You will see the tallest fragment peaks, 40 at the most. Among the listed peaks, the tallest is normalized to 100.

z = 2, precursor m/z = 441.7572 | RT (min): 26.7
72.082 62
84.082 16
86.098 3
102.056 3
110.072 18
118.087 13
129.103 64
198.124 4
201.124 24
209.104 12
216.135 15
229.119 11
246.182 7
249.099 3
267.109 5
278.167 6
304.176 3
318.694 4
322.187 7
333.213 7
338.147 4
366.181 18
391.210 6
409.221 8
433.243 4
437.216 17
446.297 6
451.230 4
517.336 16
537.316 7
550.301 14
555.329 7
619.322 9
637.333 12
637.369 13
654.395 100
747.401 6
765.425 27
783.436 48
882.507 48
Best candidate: VEHALSKV
How sure: very strong
Mods: none; Elemental formula: C39H67N11O12; Error: +3.1 ppm; Matched intensity: 85%; Source protein: Staphylococcal nuclease domain-containing protein 1 (SND1, Q7KZF4); Protein's organism: Homo sapiens; Observed mass: 881.500 Da; Residues the ladder does not order: none
Matched peaks: 72.082 Imm-V | 84.082 Imm-K-NH3 | 86.098 Imm-L/I | 102.056 Imm-E | 110.072 Imm-H | 118.087 y1 | 198.124 SK-H2O internal | 201.124 a2 | 209.104 HA internal | 216.135 SK internal | 229.119 b2 | 246.182 y2 | 249.099 EH-H2O internal | 267.109 EH internal | 318.694 y6-H2O 2+ | 322.187 HAL internal | 333.213 y3 | 338.147 EHA internal | 366.181 b3 | 409.221 a4 | 433.243 prec-NH3 2+ | 437.216 b4 | 446.297 y4 | 451.230 EHAL internal | 517.336 y5 | 550.301 b5 | 619.322 b6-H2O | 637.333 b6 | 637.369 y6-NH3 | 654.395 y6 | 765.425 b7 | 783.436 y7 | 882.507 prec

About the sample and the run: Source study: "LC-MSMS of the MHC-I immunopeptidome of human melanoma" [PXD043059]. Source species: Homo sapiens. Sample conditions: extract: MHC class I immunoprecipitated peptides. Take into account that no protease digestion was applied to these peptides. Run on orbitrap.